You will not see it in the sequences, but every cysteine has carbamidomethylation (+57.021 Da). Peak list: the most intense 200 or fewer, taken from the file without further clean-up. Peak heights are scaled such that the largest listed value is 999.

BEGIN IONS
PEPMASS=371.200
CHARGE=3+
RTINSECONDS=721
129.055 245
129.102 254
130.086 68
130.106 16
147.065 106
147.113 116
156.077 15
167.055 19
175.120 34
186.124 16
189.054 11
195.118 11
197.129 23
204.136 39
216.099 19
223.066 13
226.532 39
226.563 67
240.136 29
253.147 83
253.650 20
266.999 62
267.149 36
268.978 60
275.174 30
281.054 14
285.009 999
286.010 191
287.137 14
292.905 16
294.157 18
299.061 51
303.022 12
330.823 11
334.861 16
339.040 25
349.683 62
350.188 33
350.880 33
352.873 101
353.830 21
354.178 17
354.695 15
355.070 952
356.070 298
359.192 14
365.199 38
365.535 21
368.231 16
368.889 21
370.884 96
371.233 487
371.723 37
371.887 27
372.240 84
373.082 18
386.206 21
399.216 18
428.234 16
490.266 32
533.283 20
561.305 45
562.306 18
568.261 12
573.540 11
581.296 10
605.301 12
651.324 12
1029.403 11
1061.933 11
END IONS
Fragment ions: 147.113: y1 | 204.136: y2 | 275.174: y3 | 490.266: y5 | 561.305: y6 | 349.683: y7(2+) | 399.216: y8(2+) | 129.102: y1-H2O | 130.086: y1-NH3 | 186.124: y2-H2O | 386.206: y4-NH3 | 240.136: b2-H2O | 533.283: b5-H2O | 267.149: b5-H2O(2+) | 605.301: b6-NH3 | 365.199: precursor-H2O(3+) | 130.106: y1-H2O+i | 350.188: y7(2+)+i | 365.535: precursor-H2O(3+)+i | 562.306: y6+i
Top hit: EKGVHASQAGK, probability 0.90
Calculated monoisotopic mass: 1110.5782 Da | Explained intensity: 17% | Backbone bonds with an ion: 7 of 10 | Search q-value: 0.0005 | Protein: NAD-binding protein (FOMPIDRAFT_117227, S8FC51) | Precursor neutral mass: 1110.578 Da

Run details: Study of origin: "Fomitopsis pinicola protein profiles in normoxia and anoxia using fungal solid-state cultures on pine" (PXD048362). Taxon: Fomitopsis pinicola. The digesting enzyme was trypsin. The spectra were recorded on Orbitrap Exploris 480.